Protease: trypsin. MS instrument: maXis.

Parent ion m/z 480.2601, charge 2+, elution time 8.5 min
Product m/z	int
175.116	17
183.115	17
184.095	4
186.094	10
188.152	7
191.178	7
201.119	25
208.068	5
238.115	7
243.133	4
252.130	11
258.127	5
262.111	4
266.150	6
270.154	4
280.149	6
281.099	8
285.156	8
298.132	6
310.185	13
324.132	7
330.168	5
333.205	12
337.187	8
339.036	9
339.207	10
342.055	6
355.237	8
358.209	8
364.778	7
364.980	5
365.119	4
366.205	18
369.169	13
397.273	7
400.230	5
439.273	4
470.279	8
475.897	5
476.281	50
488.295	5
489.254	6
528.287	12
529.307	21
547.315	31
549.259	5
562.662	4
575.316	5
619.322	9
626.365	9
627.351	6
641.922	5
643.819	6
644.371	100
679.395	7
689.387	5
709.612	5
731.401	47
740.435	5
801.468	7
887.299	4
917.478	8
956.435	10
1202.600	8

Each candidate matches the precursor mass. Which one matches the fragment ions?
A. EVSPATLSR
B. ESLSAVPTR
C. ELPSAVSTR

A = EVSPATLSR. b and y ions matched: 6 for A, 2 for B and 2 for C.

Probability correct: 0.99
Peak identities: {"y1": 175.116, "y4": 476.281, "y5": 547.315, "y6": 644.371, "y7": 731.401, "y7++": 366.205, "y3-NH3": 358.209, "y5-H2O": 529.307, "y6-H2O": 626.365, "y6-NH3": 627.351}